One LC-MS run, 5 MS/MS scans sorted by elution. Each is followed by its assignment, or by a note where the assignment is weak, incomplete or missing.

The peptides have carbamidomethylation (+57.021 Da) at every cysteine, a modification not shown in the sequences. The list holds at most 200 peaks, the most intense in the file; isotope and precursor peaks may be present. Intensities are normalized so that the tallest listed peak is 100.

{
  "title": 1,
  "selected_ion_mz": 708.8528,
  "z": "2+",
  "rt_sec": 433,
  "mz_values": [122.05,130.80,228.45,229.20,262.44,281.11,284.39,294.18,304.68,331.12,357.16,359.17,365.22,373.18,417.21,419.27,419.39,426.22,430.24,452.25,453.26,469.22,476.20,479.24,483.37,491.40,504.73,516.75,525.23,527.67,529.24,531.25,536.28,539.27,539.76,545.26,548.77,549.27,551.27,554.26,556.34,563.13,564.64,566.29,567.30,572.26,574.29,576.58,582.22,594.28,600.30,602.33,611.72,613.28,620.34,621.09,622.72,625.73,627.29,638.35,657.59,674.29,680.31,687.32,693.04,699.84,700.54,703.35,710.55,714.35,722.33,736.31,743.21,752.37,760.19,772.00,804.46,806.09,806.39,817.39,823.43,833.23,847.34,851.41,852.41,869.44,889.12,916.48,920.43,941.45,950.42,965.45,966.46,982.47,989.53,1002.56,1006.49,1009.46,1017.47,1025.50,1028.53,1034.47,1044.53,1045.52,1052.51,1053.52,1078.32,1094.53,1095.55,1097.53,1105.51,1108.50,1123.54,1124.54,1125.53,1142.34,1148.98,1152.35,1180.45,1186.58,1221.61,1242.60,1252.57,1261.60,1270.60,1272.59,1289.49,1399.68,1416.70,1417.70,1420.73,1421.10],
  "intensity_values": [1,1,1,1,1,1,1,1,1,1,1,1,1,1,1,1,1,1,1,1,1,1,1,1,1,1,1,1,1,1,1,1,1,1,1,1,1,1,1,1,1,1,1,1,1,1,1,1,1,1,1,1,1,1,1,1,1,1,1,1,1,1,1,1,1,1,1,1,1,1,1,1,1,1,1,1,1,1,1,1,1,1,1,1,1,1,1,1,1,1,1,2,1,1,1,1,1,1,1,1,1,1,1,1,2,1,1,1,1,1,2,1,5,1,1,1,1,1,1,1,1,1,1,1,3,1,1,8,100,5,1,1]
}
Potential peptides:
* RSENINHNSAFK	probable, 90%
Calculated monoisotopic mass: 1415.6906 Da; Mass error: +0.3 ppm; Observed mass: 1415.691 Da
Assignments: 294.18 [y2+], 365.22 [y3+], 373.18 [b3+], 417.21 [b7-H2O++], 452.25 [y4+], 453.26 [y4+ iso1], 469.22 [b4-H2O+], 549.27 [y5-NH3+], 566.29 [y5+], 600.30 [b5+], 627.29 [b11-NH3++], 699.84 [p-H2O++], 703.35 [y6+], 714.35 [b6+], 817.39 [y7+], 851.41 [b7+], 965.45 [b8+], 966.46 [b8+ iso1], 1034.47 [b9-H2O+], 1044.53 [y9+], 1105.51 [b10-H2O+], 1123.54 [b10+], 1124.54 [b10+ iso1], 1242.60 [y11-H2O+], 1252.57 [b11-H2O+], 1270.60 [b11+], 1416.70 [p+], 1417.70 [p+ iso1]

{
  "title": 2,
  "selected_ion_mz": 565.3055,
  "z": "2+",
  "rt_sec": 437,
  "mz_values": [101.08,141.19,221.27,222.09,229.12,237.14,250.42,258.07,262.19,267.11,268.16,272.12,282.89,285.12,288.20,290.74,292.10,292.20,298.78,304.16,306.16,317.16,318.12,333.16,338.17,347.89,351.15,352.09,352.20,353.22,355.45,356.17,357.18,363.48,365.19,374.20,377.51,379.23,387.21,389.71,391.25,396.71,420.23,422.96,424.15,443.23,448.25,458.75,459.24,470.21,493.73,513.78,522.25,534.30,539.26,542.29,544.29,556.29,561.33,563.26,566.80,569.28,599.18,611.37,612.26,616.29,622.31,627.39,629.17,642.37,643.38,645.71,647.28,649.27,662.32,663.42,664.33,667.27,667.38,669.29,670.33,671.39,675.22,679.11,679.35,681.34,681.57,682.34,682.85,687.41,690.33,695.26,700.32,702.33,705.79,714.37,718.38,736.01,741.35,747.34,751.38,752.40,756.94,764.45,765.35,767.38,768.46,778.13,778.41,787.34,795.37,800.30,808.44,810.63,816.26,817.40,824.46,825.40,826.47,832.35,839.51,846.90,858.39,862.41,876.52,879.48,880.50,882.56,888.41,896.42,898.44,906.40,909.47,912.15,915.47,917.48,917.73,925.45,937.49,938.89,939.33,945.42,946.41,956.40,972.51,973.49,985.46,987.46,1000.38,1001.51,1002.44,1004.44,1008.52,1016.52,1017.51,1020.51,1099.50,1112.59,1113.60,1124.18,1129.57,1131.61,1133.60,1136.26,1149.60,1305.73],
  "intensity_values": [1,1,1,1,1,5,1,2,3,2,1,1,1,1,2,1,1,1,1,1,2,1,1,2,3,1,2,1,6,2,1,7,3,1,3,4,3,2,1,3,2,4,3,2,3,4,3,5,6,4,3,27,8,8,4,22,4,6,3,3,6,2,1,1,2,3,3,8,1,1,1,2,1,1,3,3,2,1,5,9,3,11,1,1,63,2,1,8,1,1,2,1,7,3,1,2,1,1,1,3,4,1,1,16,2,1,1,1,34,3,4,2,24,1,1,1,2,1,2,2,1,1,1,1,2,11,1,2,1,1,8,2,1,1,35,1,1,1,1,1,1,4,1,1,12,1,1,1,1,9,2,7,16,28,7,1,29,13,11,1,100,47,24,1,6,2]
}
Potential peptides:
* ITHVHVHMR	confident, 99%
Calculated monoisotopic mass: 1128.5975 Da; Mass error: -0.9 ppm; Observed mass: 1128.596 Da
Assignments: 306.16 [y2+], 352.20 [b3+], 389.71 [y6++], 542.29 [y4+], 662.32 [y5-NH3+], 679.35 [y5+], 687.41 [b6+], 778.41 [y6+], 824.46 [b7+], 898.44 [y7-NH3+], 915.47 [y7+], 937.49 [b8-H2O+], 1016.52 [y8+]

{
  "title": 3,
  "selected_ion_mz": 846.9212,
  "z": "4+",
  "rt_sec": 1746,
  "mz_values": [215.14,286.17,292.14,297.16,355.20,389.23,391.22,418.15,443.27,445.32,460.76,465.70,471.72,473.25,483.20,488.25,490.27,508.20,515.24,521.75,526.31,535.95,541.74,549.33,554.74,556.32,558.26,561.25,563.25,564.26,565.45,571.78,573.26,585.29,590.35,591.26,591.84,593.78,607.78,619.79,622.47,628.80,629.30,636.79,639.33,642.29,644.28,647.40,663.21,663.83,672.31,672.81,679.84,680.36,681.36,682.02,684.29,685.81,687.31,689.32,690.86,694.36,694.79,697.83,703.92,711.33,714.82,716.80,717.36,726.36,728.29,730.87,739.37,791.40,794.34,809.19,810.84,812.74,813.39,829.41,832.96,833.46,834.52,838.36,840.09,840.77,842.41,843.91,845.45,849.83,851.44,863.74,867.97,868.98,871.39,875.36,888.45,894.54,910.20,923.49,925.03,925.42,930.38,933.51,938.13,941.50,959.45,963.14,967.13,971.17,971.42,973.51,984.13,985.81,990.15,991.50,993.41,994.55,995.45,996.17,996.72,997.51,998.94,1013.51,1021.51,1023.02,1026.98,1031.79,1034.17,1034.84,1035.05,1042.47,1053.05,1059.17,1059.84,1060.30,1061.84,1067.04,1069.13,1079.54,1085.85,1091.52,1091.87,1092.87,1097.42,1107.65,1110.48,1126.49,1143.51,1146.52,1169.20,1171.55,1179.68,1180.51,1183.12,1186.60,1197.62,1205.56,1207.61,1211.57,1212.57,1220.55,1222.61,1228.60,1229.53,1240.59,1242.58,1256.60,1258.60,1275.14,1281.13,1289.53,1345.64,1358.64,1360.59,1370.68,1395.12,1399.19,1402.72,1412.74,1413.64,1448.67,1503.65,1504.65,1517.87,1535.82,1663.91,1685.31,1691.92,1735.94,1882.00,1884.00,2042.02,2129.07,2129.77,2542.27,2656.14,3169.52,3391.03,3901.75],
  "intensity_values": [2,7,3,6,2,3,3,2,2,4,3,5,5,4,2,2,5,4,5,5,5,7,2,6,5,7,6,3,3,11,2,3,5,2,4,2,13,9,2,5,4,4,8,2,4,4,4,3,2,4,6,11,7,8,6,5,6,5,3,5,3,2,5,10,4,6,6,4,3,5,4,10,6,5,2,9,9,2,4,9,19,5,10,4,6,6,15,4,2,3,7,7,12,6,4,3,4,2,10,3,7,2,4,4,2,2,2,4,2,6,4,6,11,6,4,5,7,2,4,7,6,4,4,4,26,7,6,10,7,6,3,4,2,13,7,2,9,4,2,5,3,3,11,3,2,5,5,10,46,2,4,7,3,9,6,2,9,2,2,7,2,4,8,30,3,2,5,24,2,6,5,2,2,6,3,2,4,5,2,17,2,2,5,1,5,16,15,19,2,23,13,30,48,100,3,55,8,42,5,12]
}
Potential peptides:
* LTAMATHSESNLSCFAQEDIAICRPHLAIK	probable, 90%
Calculated monoisotopic mass: 3383.6425 Da; Mass error: +3.9 ppm; Observed mass: 3383.656 Da
Assignments: 215.14 [b2+], 286.17 [b3+], 418.15 [int. SESN], 471.72 [b9++], 488.25 [b5+], 515.24 [b10++], 563.25 [b11-H2O++], 619.79 [b12-H2O++], 628.80 [b12++], 672.31 [b13++], 726.36 [b7+], 813.39 [b8+], 834.52 [y7+], 842.41 [p-H2O++++], 867.97 [y15++], 925.42 [b17++], 941.50 [y16++], 990.15 [y26+++], 994.55 [y8+], 1021.51 [y17++], 1042.47 [b28+++], 1107.65 [y9+], 1126.49 [b11-NH3+], 1143.51 [b11+], 1228.60 [a12+], 1256.60 [b12+], 1503.65 [b14+], 1504.65 [b14+ iso1], 1535.82 [y13+], 1663.91 [y14+], 1882.00 [y16+], 2042.02 [y17+], 2129.07 [y18+]

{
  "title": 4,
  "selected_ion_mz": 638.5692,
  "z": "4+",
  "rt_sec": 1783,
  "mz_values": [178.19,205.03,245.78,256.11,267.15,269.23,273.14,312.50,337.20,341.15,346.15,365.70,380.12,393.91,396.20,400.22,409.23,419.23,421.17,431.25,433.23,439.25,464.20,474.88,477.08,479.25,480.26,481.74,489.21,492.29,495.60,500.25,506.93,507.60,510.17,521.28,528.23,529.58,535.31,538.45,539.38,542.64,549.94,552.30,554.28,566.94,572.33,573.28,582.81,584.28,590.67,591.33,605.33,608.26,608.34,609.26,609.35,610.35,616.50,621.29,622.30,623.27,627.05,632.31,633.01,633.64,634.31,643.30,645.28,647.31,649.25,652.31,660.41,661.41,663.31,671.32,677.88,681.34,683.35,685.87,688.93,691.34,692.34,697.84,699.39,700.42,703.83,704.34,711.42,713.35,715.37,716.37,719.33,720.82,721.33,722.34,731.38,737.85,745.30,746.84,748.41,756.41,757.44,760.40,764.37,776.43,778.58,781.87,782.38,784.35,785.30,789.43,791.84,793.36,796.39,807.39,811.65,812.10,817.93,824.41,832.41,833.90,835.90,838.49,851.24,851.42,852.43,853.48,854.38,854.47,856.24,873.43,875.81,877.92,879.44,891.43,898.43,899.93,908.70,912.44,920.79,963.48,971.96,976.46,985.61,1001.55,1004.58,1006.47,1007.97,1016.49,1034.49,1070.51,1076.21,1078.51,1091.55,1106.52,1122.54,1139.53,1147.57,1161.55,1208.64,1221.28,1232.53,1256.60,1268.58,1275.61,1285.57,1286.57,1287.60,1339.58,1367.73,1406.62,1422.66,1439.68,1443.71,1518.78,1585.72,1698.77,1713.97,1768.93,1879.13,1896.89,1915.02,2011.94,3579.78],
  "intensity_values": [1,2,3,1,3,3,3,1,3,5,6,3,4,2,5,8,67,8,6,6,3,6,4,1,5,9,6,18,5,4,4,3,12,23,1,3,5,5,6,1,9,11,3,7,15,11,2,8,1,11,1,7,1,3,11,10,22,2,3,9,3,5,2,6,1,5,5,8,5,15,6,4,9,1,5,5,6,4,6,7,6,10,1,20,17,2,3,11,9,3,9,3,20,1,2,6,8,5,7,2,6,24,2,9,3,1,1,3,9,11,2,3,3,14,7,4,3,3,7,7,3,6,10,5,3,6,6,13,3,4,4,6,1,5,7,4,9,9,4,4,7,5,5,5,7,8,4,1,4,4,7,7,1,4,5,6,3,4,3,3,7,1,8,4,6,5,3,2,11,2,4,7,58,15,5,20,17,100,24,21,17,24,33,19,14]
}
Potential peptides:
* FFTREPQDTYHYLPFSLPHR	probable, 90%
Calculated monoisotopic mass: 2550.2444 Da; Mass error: +1.3 ppm; Observed mass: 2550.248 Da
Assignments: 267.15 [a2+], 341.15 [int. PQD], 396.20 [b3+], 409.23 [y3+], 464.20 [int. YHY], 474.88 [b11+++], 521.28 [int. YLPF], 552.30 [b4+], 566.94 [b13+++], 591.33 [y5-H2O+], 609.35 [y5+], 634.31 [p-NH3++++], 643.30 [b10++], 681.34 [b5+], 715.37 [y11++], 756.41 [y6+], 760.40 [b6-H2O+], 784.35 [b12-H2O++], 793.36 [b12++], 853.48 [y7+], 898.43 [b14++], 971.96 [b15++], 1006.47 [b16-H2O++], 1122.54 [b9+], 1268.58 [b10-NH3+], 1422.66 [b11+], 1585.72 [b12+], 1698.77 [b13+], 2011.94 [b16-H2O+]

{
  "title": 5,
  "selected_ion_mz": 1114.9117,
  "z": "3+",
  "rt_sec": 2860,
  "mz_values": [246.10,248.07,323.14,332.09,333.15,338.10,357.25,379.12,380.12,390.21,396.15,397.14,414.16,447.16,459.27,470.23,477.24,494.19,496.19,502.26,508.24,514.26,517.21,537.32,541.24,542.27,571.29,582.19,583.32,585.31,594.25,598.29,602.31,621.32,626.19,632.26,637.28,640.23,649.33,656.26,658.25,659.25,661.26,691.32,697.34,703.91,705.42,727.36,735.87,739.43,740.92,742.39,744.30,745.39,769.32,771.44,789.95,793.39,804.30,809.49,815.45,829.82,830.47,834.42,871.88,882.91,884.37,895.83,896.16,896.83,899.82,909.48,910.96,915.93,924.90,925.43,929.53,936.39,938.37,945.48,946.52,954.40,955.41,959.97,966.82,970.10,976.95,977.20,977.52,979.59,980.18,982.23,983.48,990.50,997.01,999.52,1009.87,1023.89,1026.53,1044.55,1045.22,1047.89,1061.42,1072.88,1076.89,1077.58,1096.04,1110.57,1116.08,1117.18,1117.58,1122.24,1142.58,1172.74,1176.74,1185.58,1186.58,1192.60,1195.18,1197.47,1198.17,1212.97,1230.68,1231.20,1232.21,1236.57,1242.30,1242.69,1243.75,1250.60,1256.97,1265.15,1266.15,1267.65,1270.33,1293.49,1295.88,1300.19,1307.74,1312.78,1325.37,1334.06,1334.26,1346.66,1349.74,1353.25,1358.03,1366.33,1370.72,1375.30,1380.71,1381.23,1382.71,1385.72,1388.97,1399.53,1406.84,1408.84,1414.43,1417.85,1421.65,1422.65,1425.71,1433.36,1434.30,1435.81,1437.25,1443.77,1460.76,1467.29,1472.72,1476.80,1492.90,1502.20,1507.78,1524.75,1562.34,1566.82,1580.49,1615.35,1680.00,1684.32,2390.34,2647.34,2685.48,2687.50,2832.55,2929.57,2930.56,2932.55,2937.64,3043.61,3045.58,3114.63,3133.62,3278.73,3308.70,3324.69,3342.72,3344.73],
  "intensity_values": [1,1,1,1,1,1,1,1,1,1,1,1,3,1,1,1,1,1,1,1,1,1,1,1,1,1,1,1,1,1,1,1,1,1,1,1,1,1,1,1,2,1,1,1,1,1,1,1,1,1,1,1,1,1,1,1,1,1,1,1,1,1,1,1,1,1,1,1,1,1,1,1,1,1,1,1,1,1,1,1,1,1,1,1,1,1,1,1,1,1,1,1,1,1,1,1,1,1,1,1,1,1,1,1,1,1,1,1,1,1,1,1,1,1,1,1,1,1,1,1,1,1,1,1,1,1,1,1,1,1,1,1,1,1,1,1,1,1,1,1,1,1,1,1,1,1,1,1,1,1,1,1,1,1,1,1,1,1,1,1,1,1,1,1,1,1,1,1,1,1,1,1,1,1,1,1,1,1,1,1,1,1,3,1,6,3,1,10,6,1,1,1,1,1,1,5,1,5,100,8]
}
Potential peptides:
* NPSDPM(ox)PQAPALWIETTAYALLHLLLHEGK	possible, 60%
Observed mass: 3341.713 Da
Assignments: 396.15 [b4-H2O+], 414.16 [b4+], 470.23 [y4+], 494.19 [b5-NH3+], 583.32 [y5+], 594.25 [b6-CH4SO+], 640.23 [b6-H2O+], 658.25 [b6+], 703.91 [y12++], 739.43 [y13++], 789.95 [y14++], 809.49 [y7+], 929.53 [y8-NH3+], 936.39 [b9-H2O+], 954.40 [b9+], 955.41 [b9+ iso1], 1044.55 [y28+++], 1076.89 [y29+++], 1172.74 [y10+], 1195.18 [y21++], 1230.68 [y22++], 1243.75 [y11+], 1334.26 [y24-H2O++], 1380.71 [b25++], 1406.84 [y12+], 1421.65 [b13+], 1422.65 [b13+ iso1], 1437.25 [b26++], 2647.34 [b24+], 2685.48 [y24+], 2832.55 [y25+], 2929.57 [y26+], 2930.56 [y26+ iso1], 3114.63 [y28-NH3+], 3342.72 [p+]

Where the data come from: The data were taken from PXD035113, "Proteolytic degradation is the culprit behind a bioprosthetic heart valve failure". The sample under study is from Homo sapiens. Cleavage enzyme: trypsin. The measurements were made on maXis.